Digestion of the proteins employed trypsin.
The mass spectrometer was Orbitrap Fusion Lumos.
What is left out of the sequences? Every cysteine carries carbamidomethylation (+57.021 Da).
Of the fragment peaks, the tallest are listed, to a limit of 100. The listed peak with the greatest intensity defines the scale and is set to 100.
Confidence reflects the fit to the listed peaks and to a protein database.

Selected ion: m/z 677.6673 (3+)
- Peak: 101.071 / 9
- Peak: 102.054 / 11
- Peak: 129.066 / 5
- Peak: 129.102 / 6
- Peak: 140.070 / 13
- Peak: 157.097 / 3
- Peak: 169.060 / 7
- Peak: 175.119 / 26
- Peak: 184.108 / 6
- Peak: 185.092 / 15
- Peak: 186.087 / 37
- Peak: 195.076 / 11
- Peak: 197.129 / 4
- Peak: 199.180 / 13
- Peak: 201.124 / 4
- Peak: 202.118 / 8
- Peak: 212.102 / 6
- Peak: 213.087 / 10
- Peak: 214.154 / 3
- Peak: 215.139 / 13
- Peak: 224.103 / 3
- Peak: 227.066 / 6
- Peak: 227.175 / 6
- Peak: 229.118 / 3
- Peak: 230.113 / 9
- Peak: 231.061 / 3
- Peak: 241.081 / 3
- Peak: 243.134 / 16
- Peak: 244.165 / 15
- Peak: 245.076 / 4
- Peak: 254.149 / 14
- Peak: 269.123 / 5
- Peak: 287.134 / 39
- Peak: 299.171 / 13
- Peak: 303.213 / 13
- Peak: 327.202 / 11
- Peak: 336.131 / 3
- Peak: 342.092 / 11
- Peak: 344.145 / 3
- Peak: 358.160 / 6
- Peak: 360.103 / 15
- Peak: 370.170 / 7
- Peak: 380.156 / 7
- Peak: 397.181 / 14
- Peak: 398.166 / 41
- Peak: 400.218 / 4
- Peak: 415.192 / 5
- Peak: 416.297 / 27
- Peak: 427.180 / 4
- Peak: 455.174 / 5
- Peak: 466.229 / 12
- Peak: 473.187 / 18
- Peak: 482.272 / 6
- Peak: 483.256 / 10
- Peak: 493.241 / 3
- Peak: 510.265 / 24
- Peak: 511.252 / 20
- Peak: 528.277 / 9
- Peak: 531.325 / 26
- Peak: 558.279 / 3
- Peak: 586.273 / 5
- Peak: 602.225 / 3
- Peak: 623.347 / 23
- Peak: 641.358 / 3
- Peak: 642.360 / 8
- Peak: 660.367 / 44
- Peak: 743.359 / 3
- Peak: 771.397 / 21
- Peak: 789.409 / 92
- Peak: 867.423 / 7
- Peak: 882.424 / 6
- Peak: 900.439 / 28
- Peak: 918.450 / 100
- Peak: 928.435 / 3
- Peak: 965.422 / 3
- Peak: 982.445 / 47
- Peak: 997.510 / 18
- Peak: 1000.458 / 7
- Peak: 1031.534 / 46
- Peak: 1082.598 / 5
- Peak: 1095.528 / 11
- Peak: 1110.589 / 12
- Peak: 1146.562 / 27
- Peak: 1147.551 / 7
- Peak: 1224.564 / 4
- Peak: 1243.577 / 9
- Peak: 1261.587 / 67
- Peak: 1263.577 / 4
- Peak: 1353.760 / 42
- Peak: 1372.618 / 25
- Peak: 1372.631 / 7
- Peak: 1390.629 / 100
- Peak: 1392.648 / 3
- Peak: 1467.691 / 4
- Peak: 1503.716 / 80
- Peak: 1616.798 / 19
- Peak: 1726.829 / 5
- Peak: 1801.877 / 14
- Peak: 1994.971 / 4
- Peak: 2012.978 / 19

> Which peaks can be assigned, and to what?
y1 (175.119) | y2 (303.213) | y3 (416.297) | y4 (531.325) | y5 (660.367) | y6 (789.409) | y7 (918.450) | y8 (1031.534) | y9 (1146.562) | y10 (1261.587) | y11 (1390.629) | y12 (1503.716) | y13 (1616.798) | y15 (1801.877) | b2 (230.113) | b3 (287.134) | b4 (415.192) | b5 (528.277) | b6 (641.358) | b9 (1000.458) | y5-H2O (642.360) | y6-H2O (771.397) | y7-H2O (900.439) | y10-H2O (1243.577) | y11-H2O (1372.618) | y12-H2O 2+ (743.359) | b2-H2O (212.102) | b2-NH3 (213.087) | b3-H2O (269.123) | b4-H2O (397.181) | b4-NH3 (398.166) | b5-H2O (510.265) | b5-NH3 (511.252) | b6-H2O (623.347) | b8-H2O (867.423) | b9-H2O (982.445) | b10-H2O (1095.528) | b11-H2O (1224.564) | a1 (101.071) | a2 (202.118) | GQ internal (186.087) | II-CO internal (199.180) | DL-CO internal (201.124) | IE-CO internal (215.139) | ED-H2O internal (227.066) | II internal (227.175) | DL internal (229.118) | DD internal (231.061) | IE internal (243.134) | ED internal (245.076) | GQI internal (299.171) | EDD-H2O internal (342.092) | DDL internal (344.145) | IED internal (358.160) | EDD internal (360.103) | TGQI internal (400.218) | IEDD internal (473.187) | E immonium (102.054)

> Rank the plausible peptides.
QTGQIIEDDLEEEDIKR (prob. 99%)